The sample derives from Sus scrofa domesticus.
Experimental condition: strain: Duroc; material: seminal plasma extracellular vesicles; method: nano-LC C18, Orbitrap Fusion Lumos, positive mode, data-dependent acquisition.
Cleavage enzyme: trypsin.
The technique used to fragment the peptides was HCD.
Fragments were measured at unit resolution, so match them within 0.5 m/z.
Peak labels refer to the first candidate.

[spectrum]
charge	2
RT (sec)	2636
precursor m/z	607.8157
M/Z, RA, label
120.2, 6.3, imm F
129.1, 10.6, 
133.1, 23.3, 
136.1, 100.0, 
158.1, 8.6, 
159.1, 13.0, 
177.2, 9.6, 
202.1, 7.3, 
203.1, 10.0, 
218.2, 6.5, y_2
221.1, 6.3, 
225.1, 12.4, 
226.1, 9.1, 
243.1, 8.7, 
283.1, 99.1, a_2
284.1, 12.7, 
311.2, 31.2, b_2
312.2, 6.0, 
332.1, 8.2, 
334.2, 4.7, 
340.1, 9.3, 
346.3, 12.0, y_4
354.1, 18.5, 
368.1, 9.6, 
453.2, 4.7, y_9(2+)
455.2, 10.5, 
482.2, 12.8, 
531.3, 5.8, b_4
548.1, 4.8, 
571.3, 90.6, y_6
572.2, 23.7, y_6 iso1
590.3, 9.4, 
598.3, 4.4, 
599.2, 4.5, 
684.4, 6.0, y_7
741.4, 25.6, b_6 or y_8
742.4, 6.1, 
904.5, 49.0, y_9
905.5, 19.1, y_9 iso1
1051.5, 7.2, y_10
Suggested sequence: YFYGIPQGAKA - 99%
Modified residues: none | Theoretical neutral mass: 1213.6132 Da | Explained intensity: 53% | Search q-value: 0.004 | Measured neutral mass: 1213.617 Da | Termini: one end was not made by the enzyme